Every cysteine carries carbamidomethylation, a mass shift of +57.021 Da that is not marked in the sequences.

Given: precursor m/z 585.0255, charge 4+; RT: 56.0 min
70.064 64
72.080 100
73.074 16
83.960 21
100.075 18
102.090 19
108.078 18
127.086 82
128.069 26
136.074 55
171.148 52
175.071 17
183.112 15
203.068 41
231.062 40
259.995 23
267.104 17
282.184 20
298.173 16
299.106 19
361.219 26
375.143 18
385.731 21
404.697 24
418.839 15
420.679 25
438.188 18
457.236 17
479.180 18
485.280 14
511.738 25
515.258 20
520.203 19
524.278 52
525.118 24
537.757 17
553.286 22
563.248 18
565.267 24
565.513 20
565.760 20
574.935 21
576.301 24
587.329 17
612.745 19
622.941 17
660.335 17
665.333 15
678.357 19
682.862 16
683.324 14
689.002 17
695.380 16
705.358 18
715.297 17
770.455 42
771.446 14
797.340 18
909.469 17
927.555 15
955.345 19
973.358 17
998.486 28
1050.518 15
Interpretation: DDATFHNGDPVTASDVK(+43.01)YSVR (low)
Fragment assignments: 72.080: Imm-V | 70.064: Imm-P | 136.074: Imm-Y | 524.278: y4 | 203.068: a2 | 231.062: b2 | 361.219: y3 | 955.345: b9-18 | 678.357: y5-17 | 909.469: y7 | 973.358: b9 | 682.862: y12(2+) | 298.173: int(PVT) | 695.380: y5 | 1050.518: y9-17

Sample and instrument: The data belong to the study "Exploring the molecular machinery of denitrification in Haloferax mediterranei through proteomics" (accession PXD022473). The sample was prepared from Haloferax mediterranei ATCC 33500. The protease used was trypsin. Fragmentation technique: CID.